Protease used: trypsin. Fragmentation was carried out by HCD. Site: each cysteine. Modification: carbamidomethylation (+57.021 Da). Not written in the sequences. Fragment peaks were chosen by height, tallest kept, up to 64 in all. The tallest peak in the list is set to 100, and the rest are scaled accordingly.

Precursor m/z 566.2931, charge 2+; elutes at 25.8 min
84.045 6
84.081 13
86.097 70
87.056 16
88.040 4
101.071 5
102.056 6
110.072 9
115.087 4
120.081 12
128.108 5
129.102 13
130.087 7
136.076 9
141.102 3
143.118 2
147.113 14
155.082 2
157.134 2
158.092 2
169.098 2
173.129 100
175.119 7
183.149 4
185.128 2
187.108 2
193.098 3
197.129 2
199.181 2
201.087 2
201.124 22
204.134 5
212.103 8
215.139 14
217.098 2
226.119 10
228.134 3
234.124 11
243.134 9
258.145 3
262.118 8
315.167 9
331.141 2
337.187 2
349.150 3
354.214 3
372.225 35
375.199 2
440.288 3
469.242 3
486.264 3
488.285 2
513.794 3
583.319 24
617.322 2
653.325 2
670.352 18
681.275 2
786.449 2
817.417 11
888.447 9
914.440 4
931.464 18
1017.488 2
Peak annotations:
- y(1)+ +K, 147.113
- y(3)+ +PQ, 372.225
- y(4)+ +N, 486.264
- y(5)+ +P, 583.319
- y(6)+ +S, 670.352
- y(7)+ +F, 817.417
- y(8)+ +N, 931.464
- b(2)+ +SI, 201.124
- b(3)+ +N, 315.167
- y(1)-H2O+, 129.102
- y(1)-NH3+, 130.087
- y(2)-NH3+, 258.145
- y(3)-H2O+, 354.214
- y(4)-NH3+, 469.242
- y(6)-NH3+, 653.325
- y(8)-NH3+, 914.440
- a(2)+, 173.129
- int. PN, 212.103
- int. PQ, 226.119
- int. IN, 228.134
- int. NF-CO, 234.124
- int. NF, 262.118
- int. NFS-H2O, 331.141
- int. NFS, 349.150
- imm Q-NH3, 84.045
- imm K-NH3, 84.081
- imm L/I, 86.097
- imm N, 87.056
- imm Q, 101.071
- imm F, 120.081
First choice: SINFSPNPQK
Estimated confidence: 99%
Other candidates: none
Modified residues: none; Monoisotopic mass: 1130.5720 Da; Explained intensity: 77%; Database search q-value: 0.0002; Residues whose order the peaks leave open: S1-I2, P8-Q9
Further peaks fit a co-eluting peptide: IEAAEEIAER [z=2] - y(1)+ 175.119, b(2)+ 243.134, y(3)+ 375.199, y(4)+ 488.285, y(5)+ 617.322, y(8)+ 888.447, y(9)+ 1017.488